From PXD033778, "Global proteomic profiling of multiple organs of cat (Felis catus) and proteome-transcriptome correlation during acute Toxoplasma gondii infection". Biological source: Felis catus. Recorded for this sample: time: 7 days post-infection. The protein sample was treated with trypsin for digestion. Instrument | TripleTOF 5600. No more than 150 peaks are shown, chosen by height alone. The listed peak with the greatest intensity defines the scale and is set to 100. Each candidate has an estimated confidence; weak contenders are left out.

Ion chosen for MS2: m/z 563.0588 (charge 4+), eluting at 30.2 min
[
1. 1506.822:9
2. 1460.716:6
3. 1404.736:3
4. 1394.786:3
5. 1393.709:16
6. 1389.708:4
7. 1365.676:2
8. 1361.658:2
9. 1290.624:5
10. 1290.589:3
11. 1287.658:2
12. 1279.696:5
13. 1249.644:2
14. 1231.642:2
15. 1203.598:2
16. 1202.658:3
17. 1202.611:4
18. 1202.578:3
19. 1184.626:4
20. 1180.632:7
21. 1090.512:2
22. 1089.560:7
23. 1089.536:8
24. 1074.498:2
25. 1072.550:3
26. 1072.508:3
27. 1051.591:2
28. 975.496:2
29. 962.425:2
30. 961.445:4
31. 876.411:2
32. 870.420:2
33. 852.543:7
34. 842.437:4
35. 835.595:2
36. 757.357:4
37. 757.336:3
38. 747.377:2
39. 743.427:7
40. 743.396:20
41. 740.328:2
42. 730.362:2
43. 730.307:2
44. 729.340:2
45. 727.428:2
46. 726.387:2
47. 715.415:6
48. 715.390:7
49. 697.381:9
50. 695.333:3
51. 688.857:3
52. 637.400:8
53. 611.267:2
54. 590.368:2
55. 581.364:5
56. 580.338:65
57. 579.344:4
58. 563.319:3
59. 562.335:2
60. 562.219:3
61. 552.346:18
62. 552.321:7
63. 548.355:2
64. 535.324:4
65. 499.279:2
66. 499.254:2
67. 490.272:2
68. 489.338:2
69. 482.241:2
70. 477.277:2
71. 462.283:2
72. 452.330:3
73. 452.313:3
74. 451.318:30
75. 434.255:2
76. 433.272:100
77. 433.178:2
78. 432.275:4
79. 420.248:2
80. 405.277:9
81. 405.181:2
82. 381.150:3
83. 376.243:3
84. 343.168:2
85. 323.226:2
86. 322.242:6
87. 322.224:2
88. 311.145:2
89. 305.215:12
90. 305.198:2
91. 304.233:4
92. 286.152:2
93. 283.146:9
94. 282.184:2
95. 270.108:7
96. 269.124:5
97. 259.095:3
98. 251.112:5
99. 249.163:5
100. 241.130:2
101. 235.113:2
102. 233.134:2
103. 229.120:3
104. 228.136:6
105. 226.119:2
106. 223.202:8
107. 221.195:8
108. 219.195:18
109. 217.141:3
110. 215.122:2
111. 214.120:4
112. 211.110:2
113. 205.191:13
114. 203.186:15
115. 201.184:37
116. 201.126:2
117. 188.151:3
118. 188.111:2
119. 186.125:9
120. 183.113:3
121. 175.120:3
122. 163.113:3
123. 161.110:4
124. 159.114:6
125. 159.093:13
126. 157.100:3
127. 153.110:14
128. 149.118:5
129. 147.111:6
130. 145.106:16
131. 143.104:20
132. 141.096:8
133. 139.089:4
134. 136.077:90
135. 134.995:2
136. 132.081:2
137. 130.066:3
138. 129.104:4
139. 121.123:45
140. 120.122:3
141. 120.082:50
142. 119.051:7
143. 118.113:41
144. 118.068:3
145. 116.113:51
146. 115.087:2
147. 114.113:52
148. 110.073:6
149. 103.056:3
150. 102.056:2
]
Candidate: [+304.2054]-QFYINVEREEWK[+304.2054] [secure]
Mods: an iTRAQ 8-plex tag on the N-terminus and an iTRAQ 8-plex tag on K12 | Chemical formula: C90[13C]14H157N25[15N]2O28 | Bonds covered: 9 of 11 | Order not shown by the fragments: R8-E10
Fragment matches:
b1	433.27
imm. Y	136.08
b2	580.34
reporter	114.11
reporter	116.11
reporter	118.11
y1	451.32
b3	743.40
a2	552.35
imm. W	159.09
intact tag	305.22
y8(2+)	697.38
a1	405.28
int NV-28	186.13
y9	1506.82
y2	637.40
y6	1180.63
int IN	228.14
a3	715.42
y7	1279.70
int NV	214.12
reporter	120.12
int VE	229.12
y8-17(2+)	688.86
int EE	259.10
int VE-18	211.11
y5	1051.59
b3-17	726.39
imm. E	102.06
int ER	286.15